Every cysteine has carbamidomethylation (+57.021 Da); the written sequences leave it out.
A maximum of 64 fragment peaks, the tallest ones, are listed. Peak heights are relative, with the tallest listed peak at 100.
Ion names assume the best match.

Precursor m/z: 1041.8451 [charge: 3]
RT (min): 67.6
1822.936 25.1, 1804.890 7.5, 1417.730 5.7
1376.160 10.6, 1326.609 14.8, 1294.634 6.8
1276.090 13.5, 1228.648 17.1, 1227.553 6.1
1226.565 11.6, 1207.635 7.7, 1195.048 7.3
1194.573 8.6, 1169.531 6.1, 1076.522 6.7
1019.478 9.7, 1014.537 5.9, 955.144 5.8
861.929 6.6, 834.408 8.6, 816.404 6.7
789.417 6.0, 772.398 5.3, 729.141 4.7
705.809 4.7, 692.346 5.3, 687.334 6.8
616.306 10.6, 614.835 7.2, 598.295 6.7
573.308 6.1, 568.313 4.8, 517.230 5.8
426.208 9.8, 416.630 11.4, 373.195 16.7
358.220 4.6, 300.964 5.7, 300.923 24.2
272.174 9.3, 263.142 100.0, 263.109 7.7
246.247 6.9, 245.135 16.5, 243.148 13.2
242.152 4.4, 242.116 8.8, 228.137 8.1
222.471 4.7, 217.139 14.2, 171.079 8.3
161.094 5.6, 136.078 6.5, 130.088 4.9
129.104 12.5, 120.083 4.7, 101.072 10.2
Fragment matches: y2 at 272.174, y14²⁺ at 861.929, y17²⁺ at 1019.478, y21²⁺ at 1226.565, y22²⁺ at 1276.090, y23²⁺ at 1326.609, y24²⁺ at 1376.160, b2 at 245.135, b3 at 373.195, b5 at 573.308, y21-CH4SO²⁺ at 1194.573, y23-CH4SO²⁺ at 1294.634, a2 at 217.139, immonium Q at 101.072, immonium F at 120.083
Match: MLQVTVDDAIEADQVFEMLM[Oxidation]GDRVEPR
Match confidence: toss-up
Alternatives: MLQVTVDDAIEADQVFEM[Oxidation]LMGDRVEPR, toss-up
Protein match: DNA gyrase subunit B (gyrB, A0AAW9K592)
Location: 603-629
Organism: Carnobacterium maltaromaticum
Precursor neutral mass: 3122.513 Da

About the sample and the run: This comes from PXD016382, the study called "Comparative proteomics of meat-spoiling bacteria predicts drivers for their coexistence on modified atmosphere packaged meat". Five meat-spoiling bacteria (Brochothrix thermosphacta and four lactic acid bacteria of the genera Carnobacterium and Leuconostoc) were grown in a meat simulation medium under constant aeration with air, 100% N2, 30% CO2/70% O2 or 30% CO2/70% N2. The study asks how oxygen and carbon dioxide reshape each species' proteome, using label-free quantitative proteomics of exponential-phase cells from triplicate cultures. The sample: material: bacterial cells; medium: meat simulation medium; time: exponential growth phase. Proteins were digested with trypsin. These are HCD spectra acquired on Q Exactive HF-X.